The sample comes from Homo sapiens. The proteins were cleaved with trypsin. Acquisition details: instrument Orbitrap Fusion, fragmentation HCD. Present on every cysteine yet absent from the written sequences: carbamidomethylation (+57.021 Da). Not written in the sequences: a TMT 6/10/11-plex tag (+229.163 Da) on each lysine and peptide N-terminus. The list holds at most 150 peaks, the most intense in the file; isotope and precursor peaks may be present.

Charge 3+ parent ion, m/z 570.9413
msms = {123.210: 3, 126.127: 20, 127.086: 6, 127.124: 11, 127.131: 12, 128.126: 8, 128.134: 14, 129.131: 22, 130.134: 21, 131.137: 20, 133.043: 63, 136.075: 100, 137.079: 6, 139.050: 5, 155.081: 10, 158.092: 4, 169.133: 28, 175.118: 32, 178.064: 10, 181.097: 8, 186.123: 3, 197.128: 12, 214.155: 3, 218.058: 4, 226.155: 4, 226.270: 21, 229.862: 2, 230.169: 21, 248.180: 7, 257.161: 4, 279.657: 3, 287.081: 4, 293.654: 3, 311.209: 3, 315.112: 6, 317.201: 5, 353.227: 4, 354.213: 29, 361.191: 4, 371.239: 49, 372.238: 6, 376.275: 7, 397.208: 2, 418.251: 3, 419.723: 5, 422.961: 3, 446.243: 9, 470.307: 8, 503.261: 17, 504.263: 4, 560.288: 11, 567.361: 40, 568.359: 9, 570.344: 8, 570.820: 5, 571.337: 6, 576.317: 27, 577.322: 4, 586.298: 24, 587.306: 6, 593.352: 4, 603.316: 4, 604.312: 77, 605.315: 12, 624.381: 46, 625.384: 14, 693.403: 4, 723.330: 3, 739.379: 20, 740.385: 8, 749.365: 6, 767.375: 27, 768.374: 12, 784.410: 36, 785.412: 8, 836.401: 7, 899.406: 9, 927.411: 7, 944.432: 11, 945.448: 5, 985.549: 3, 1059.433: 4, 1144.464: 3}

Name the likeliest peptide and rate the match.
{"SEGTYCCGPVPVR": 0.99}

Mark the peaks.
126.13 [reporter], 127.09 [internal-GP-28], 127.12 [reporter], 127.13 [reporter], 128.13 [reporter], 128.13 [reporter], 129.13 [reporter], 130.13 [reporter], 131.14 [reporter], 133.04 [imm. C(cam)], 136.08 [imm. Y], 137.08 [imm. Y 13C], 155.08 [internal-GP], 158.09 [y1-17], 169.13 [internal-PV-28], 175.12 [y1], 186.12 [y3^2+], 197.13 [internal-PV], 218.06 [internal-CG], 230.17 [tag ion], 257.16 [y2-17], 315.11 [internal-CGP], 317.20 [b1], 353.23 [y3-18], 354.21 [y3-17], 371.24 [y3], 372.24 [y3 13C], 418.25 [a2], 446.24 [b2], 470.31 [y4], 503.26 [b3], 504.26 [b3 13C], 567.36 [y5], 568.36 [y5 13C], 576.32 [a4], 577.32 [a4 13C], 586.30 [b4-18], 587.31 [b4-18 13C], 604.31 [b4], 605.32 [b4 13C], 624.38 [y6], 625.38 [y6 13C], 739.38 [a5], 740.39 [a5 13C], 749.37 [b5-18], 767.38 [b5], 768.37 [b5 13C], 784.41 [y7], 785.41 [y7 13C], 899.41 [a6], 927.41 [b6], 944.43 [y8], 1144.46 [b8]

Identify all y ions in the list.
y1, y3, y4, y5, y6, y7 and y8.